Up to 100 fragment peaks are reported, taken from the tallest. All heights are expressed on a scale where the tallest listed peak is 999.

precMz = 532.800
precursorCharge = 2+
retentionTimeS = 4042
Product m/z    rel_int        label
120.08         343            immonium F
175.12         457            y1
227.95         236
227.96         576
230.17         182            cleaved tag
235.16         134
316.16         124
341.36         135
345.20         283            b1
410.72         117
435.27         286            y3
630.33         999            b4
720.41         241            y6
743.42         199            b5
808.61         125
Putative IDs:
- [TMT6plex]-DVADIFR (90%)
Modified residues: a TMT 6/10/11-plex tag on the N-terminus
Elemental formula: C45[13C]4H78N11[15N]O14
Calculated monoisotopic mass: 1063.5865 Da
Matched intensity: 67%
Measured neutral mass: 1063.585 Da
Residues the ladder does not order: V2-D4

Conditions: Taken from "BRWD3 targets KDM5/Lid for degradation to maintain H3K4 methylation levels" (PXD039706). The sample was sourced from Drosophila melanogaster. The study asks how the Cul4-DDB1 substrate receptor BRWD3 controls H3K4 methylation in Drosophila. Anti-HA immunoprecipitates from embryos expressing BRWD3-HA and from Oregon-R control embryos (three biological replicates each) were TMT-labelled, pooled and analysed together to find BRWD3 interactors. Recorded for this sample: material: embryos; time: 18-24 h after egg laying; extract: anti-HA immunoprecipitation; mixed conditions: BRWD3-HA IP and Oregon-R control IP, 3 replicates each. The protease used was trypsin. Instrument and fragmentation method: Orbitrap Fusion, HCD.